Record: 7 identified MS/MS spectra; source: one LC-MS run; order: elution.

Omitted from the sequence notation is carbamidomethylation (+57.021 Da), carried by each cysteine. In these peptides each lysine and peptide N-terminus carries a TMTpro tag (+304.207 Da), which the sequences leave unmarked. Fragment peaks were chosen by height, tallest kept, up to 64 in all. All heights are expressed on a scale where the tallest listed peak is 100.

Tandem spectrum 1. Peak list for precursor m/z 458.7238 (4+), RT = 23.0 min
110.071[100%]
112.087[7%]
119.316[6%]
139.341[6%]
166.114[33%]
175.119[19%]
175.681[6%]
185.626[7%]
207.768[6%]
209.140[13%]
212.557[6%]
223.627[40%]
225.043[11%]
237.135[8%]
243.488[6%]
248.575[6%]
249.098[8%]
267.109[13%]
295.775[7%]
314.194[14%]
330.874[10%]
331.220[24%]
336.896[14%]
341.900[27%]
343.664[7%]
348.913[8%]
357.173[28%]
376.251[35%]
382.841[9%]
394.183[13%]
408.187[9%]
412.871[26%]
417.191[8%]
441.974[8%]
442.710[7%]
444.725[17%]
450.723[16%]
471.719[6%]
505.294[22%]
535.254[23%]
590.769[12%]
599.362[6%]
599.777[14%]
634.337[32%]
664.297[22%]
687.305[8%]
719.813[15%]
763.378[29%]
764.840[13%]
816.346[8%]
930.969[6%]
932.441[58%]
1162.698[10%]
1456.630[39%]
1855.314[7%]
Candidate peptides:
  AEEEHVEEEDRR - confident, 99%
Elemental formula: C68[13C]7H119N21[15N]2O30
Peaks accounted for: 110.071 -> Imm-H | 112.087 -> Imm-R-NH3 | 166.114 -> y2(2+) | 175.119 -> y1 | 209.140 -> internal-HV-CO | 223.627 -> y3(2+) | 237.135 -> internal-HV | 249.098 -> internal-EH-H2O | 267.109 -> internal-EH | 314.194 -> y2-NH3 | 331.220 -> y2 | 343.664 -> y5-H2O(2+) | 357.173 -> y8(3+) | 376.251 -> b1 | 408.187 -> y6-H2O(2+) | 417.191 -> y6(2+) | 450.723 -> b5(2+) | 505.294 -> b2 | 535.254 -> y8(2+) | 590.769 -> y9-H2O(2+) | 599.777 -> y9(2+) | 634.337 -> b3 | 664.297 -> y10(2+) | 687.305 -> y5-NH3 | 719.813 -> y11-H2O(2+) | 763.378 -> b4 | 816.346 -> y6-NH3 | 932.441 -> y7 | 1456.630 -> y11

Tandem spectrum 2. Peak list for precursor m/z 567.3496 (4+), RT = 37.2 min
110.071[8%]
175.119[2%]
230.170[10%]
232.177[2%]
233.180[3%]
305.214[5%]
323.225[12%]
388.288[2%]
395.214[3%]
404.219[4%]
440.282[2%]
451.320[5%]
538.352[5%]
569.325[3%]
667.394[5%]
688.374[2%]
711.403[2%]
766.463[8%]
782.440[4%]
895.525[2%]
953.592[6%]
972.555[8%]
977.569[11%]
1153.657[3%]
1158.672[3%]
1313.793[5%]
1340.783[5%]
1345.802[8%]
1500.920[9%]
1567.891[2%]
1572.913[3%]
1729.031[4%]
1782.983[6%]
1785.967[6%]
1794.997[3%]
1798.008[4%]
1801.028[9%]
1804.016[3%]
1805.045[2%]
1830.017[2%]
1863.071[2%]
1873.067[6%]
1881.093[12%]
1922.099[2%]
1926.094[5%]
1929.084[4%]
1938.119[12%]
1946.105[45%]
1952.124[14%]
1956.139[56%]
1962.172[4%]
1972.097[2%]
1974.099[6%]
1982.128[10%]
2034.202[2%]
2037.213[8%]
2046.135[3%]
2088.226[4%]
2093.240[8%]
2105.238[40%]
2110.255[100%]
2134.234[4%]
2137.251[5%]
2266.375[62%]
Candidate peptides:
  TKDKDVESK - probable, 90%
Elemental formula: C75[13C]28H176N16[15N]8O30
Peaks accounted for: 305.214 -> cleaved tag | 451.320 -> y1 | 538.352 -> y2 | 667.394 -> y3 | 766.463 -> y4 | 953.592 -> b3 | 1313.793 -> y6 | 1500.920 -> b5 | 1729.031 -> b7 | 2266.375 -> precursor

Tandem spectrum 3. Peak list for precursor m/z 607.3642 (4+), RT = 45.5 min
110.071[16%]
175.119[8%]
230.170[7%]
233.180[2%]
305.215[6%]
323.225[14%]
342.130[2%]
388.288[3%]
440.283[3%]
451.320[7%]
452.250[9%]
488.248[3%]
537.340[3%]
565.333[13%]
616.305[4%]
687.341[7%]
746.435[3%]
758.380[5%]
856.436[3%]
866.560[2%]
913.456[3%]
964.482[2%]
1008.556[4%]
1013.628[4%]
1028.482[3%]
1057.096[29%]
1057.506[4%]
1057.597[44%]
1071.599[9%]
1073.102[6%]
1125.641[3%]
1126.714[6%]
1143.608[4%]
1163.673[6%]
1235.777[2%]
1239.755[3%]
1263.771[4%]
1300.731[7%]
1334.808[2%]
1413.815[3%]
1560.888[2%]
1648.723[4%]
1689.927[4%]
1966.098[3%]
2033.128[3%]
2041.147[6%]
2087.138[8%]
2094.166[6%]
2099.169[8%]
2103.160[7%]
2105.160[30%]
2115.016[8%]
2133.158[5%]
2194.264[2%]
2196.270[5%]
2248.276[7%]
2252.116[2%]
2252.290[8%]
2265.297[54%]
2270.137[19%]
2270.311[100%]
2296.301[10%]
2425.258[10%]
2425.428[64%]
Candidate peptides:
  KEFLHAQEEVKR - probable, 90%
Elemental formula: C91[13C]21H183N23[15N]6O29
Peaks accounted for: 110.071 -> Imm-H | 175.119 -> y1 | 305.215 -> cleaved tag | 866.560 -> b2 | 1013.628 -> b3 | 1126.714 -> b4 | 1163.673 -> y7 | 1235.777 -> a5 | 1263.771 -> b5 | 1300.731 -> y8 | 1334.808 -> b6 | 1413.815 -> y9 | 1560.888 -> y10 | 1689.927 -> y11

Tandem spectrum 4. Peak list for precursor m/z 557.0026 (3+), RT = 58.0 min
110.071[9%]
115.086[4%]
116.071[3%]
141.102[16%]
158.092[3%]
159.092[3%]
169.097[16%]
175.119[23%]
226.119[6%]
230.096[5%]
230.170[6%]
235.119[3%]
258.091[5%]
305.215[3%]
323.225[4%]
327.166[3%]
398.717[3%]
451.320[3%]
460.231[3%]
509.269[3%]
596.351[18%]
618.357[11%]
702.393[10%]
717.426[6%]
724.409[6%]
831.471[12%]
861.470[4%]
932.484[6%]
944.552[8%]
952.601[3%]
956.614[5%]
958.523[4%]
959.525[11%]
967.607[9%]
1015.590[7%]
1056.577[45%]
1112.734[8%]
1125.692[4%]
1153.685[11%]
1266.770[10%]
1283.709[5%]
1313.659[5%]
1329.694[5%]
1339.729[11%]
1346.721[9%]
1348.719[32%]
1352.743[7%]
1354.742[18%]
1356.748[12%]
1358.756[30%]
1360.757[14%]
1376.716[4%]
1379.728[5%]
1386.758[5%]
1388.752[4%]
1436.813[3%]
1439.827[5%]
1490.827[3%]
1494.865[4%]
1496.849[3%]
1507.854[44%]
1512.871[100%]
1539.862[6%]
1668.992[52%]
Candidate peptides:
  KTEWLVER - probable, 90%
Elemental formula: C64[13C]14H127N15[15N]4O20
Peaks accounted for: 158.092 -> y1-NH3 | 159.092 -> Imm-W | 175.119 -> y1 | 305.215 -> cleaved tag | 702.393 -> y5 | 932.484 -> y7 | 967.607 -> b3 | 1125.692 -> a4 | 1153.685 -> b4 | 1266.770 -> b5 | 1668.992 -> precursor

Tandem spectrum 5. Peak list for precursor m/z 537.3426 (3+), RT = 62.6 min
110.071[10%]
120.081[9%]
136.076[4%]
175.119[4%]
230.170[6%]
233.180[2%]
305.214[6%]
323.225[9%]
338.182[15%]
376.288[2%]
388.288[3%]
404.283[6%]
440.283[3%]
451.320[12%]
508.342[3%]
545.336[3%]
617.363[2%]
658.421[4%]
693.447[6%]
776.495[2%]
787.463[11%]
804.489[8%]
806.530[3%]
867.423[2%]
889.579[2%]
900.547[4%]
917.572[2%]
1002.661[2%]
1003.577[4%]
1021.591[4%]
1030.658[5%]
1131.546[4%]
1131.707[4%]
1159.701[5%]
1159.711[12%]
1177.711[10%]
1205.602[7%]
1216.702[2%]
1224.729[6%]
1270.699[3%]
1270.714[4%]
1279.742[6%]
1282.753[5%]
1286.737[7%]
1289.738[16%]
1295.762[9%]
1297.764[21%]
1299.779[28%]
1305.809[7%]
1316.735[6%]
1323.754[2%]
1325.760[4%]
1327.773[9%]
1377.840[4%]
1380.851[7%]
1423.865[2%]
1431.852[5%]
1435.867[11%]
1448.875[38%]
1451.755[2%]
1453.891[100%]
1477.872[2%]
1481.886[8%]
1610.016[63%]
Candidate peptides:
  TRLEILEK - probable, 90%
Elemental formula: C60[13C]14H130N14[15N]4O20
Peaks accounted for: 305.214 -> cleaved tag | 451.320 -> y1 | 545.336 -> b2-NH3 | 658.421 -> b3-NH3 | 693.447 -> y3 | 776.495 -> a4 | 787.463 -> b4-NH3 | 804.489 -> b4 | 806.530 -> y4 | 889.579 -> a5 | 900.547 -> b5-NH3 | 917.572 -> b5 | 1002.661 -> a6 | 1030.658 -> b6 | 1131.707 -> a7 | 1159.701 -> b7 | 1610.016 -> precursor

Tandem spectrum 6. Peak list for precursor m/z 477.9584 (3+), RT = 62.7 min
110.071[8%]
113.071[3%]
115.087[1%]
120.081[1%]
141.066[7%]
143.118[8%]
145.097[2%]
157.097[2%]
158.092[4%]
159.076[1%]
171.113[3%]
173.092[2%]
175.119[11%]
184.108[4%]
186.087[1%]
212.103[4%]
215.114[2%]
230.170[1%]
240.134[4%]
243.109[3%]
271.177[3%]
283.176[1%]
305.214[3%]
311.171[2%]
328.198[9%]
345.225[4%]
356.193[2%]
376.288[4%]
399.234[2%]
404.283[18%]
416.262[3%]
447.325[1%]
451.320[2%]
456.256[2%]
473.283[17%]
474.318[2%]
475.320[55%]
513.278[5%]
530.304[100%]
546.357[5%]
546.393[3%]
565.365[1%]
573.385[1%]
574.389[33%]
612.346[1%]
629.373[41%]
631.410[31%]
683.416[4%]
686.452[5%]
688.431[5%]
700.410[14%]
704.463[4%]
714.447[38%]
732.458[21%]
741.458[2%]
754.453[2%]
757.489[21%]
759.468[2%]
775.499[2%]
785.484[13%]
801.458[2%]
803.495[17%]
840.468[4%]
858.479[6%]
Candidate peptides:
  VAVGTAVGGAGLR - confident, 99%
Elemental formula: C56[13C]7H111N17[15N]2O18
Peaks accounted for: 141.066 -> internal-GT-H2O | 143.118 -> internal-AV-CO | 145.097 -> internal-TA-CO | 157.097 -> internal-VG | 158.092 -> y1-NH3 | 159.076 -> internal-GT | 171.113 -> internal-AV | 173.092 -> internal-TA | 175.119 -> y1 | 186.087 -> internal-GGA | 243.109 -> internal-GGAG | 271.177 -> y2-NH3 | 305.214 -> cleaved tag | 328.198 -> y3-NH3 | 345.225 -> y3 | 376.288 -> a1 | 399.234 -> y4-NH3 | 404.283 -> b1 | 416.262 -> y4 | 447.325 -> a2 | 456.256 -> y5-NH3 | 473.283 -> y5 | 475.320 -> b2 | 513.278 -> y6-NH3 | 530.304 -> y6 | 546.393 -> a3 | 574.389 -> b3 | 612.346 -> y7-NH3 | 629.373 -> y7 | 631.410 -> b4 | 700.410 -> y8 | 704.463 -> a5 | 714.447 -> b5-H2O | 732.458 -> b5 | 775.499 -> a6 | 785.484 -> b6-H2O | 801.458 -> y9 | 803.495 -> b6 | 840.468 -> y10-H2O | 858.479 -> y10

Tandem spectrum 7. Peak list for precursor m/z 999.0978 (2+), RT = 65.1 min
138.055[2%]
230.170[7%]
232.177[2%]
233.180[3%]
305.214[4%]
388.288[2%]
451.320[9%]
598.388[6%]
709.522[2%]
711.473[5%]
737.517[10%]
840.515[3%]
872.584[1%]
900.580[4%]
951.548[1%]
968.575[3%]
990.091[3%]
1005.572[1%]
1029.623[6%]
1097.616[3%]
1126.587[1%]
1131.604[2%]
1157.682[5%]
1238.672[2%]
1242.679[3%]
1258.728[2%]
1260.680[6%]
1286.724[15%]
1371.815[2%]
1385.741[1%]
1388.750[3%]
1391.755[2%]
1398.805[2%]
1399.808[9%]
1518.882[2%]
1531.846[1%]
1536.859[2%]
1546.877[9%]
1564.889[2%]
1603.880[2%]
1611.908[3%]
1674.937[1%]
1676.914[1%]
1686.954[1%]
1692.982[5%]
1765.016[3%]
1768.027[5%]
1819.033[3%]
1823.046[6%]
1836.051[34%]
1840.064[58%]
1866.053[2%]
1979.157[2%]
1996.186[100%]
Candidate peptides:
  KYEQELFK - confident, 99%
Elemental formula: C75[13C]21H152N14[15N]6O24
Peaks accounted for: 305.214 -> cleaved tag | 451.320 -> y1 | 598.388 -> y2 | 709.522 -> a1 | 711.473 -> y3 | 737.517 -> b1 | 840.515 -> y4 | 872.584 -> a2 | 900.580 -> b2 | 951.548 -> y5-NH3 | 968.575 -> y5 | 990.091 -> precursor-H2O(2+) | 1029.623 -> b3 | 1097.616 -> y6 | 1157.682 -> b4 | 1242.679 -> y7-H2O | 1258.728 -> a5 | 1260.680 -> y7 | 1286.724 -> b5 | 1371.815 -> a6 | 1399.808 -> b6 | 1518.882 -> a7 | 1546.877 -> b7

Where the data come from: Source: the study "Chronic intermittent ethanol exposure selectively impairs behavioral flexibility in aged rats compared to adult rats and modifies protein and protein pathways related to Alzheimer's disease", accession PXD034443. Organism: Rattus norvegicus. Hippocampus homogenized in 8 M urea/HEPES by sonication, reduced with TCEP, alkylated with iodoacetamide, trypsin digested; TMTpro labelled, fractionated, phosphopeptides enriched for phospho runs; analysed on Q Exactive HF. Peptides were generated by digestion with trypsin. Instrument = Q Exactive HF.